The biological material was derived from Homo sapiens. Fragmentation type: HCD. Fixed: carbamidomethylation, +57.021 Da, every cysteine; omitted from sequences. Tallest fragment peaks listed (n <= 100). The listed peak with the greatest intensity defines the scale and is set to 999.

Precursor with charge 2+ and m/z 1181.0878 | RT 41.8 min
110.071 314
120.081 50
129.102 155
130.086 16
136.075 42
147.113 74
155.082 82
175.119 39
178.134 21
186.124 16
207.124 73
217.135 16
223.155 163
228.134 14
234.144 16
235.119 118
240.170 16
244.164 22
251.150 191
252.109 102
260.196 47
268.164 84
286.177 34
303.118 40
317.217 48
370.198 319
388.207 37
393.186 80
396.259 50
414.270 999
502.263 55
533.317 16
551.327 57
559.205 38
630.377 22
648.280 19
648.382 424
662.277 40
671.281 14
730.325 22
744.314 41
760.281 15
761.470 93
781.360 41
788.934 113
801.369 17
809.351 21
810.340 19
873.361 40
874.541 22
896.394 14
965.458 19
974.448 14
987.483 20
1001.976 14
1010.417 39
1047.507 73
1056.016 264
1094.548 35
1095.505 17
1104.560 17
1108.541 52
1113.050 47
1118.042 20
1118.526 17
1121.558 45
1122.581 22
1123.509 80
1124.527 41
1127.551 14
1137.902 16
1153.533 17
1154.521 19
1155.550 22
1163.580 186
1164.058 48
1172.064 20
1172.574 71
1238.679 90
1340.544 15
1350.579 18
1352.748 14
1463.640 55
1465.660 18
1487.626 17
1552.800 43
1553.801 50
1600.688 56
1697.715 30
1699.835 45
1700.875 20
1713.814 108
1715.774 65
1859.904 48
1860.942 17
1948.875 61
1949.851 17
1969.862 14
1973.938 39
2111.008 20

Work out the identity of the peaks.
  147.11 y1
  260.20 y2
  317.22 y3
  414.27 y4
  551.33 y5
  648.38 y6
  761.47 y7
  874.54 y8
  1238.68 y11
  1552.80 y14
  1859.90 y16
  1973.94 y17
  987.48 y17++
  2111.01 y18
  1056.02 y18++
  251.15 b2
  388.21 b3
  662.28 b5
  809.35 b6
  896.39 b7
  1010.42 b8
  1123.51 b9
  1340.54 b11
  1487.63 b12
  744.31 b12++
  1600.69 b13
  1713.81 b14
  974.45 b16++
  129.10 y1-H2O
  130.09 y1-NH3
  396.26 y4-H2O
  1047.51 y18-NH3++
  370.20 b3-H2O
  965.46 b16-H2O++
  223.16 a2
  1095.51 a9
  1172.06 precursor-H2O++
  1172.57 precursor-NH3++
  155.08 internal PG
  207.12 internal PH-CO
  228.13 internal NL
  235.12 internal PH
  252.11 internal HN
  268.16 internal PGL
  559.21 internal HNCF
  110.07 imm H
  120.08 imm F
  1553.80 y14 isotope

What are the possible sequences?
HIHNCFSNLGCFLLPHPGLK
Confidence in the match: near certain, 99%
Also possible: none